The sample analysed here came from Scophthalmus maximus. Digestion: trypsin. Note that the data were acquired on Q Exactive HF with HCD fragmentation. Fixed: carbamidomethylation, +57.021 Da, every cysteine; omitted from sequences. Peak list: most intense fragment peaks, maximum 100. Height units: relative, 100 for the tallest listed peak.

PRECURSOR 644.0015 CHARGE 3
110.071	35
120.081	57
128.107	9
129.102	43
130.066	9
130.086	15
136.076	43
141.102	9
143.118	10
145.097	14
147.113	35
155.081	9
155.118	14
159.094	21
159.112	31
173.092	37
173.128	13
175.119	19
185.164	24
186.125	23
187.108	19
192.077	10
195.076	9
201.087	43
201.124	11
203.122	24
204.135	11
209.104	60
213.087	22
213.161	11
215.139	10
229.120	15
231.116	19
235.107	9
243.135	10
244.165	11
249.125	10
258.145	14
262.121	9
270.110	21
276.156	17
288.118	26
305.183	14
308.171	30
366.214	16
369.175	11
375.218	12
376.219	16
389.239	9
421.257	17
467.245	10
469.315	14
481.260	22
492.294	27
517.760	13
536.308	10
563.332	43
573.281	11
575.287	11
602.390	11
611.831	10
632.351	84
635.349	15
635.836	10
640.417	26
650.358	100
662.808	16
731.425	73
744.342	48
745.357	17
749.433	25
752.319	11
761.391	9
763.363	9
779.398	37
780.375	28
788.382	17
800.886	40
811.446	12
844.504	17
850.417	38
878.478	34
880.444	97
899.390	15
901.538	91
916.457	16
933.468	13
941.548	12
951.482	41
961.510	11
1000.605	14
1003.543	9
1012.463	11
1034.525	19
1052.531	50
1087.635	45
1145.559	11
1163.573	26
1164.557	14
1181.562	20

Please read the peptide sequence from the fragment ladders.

The precursor's neutral mass is 1928.983 Da, given m/z 644.0015 and charge 3+.

Beginning at water plus a proton (19.018), read the y ions from the C-terminus:
y1 147.113: +128.095 = K
y2 276.156: +129.043 = E
y3 389.239: +113.083 = L/I
y4 536.308: +147.069 = F
y6 779.398: +243.090 = a gap that may be D + Q, or E + N, or G + W (this step gives no order)
y7 880.444: +101.046 = T
y8 951.482: +71.038 = A
y9 1052.531: +101.049 = T
y10 1181.562: +129.031 = E
Last y ion to MH+: 748.43 = an unassigned stretch

Reading from the N-terminal end, the b series starts at a proton (1.007):
b2 209.104: +208.097 = a gap that may be A + H (this step gives no order)
b3 308.171: +99.067 = V
b4 421.257: +113.086 = L/I
b5 492.294: +71.037 = A
b6 563.332: +71.038 = A
b7 650.358: +87.026 = S
b8 749.433: +99.075 = V
b9 878.478: +129.045 = E

Result: [208.097]VLAASVETAT[243.090]FLEK, incomplete where a mass is shown. Mass does not tell L from I, so L stands for either.

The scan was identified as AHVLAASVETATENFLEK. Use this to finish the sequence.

AH weighs 208.096, for the gap of 208.097.
EN weighs 243.086, for the gap of 243.090.
The whole peptide comes to 1928.984 Da, against 1928.983 measured.

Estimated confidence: 0.99
Peak identities:
- b7, 650.358
- y7, 880.444
- b7-H2O, 632.351
- b8-H2O, 731.425
- b2, 209.104
- F immonium, 120.081
- y9, 1052.531
- b6, 563.332
- y1-H2O, 129.102
- y8, 951.482
- y6, 779.398
- internal TA, 173.092
- H immonium, 110.071
- y1, 147.113
- b9, 878.478
- internal SV-CO, 159.112
- b3, 308.171
- b5, 492.294
- y10-H2O, 1163.573
- b8, 749.433
- internal VL-CO, 185.164
- b10-H2O++, 481.260
- y10, 1181.562
- y9-H2O, 1034.525
- internal SV, 187.108
- b4, 421.257
- y2, 276.156
- b8-H2O++, 366.214
- internal VE, 229.120
- y1-NH3, 130.086
- internal TA-CO, 145.097
- y2-H2O, 258.145
- y10-NH3, 1164.557
- y8-H2O, 933.468
- y9-H2O++, 517.760
- b8++, 375.218
- internal VE-CO, 201.124
- internal VL, 213.161
- b10-H2O, 961.510
- y4, 536.308
- internal LE-CO, 215.139
- y8-H2O++, 467.245
- internal LE, 243.135
- y3, 389.239
- internal TA-H2O, 155.081
- y2-NH3++, 130.066
- internal NF, 262.121
- y6-H2O, 761.391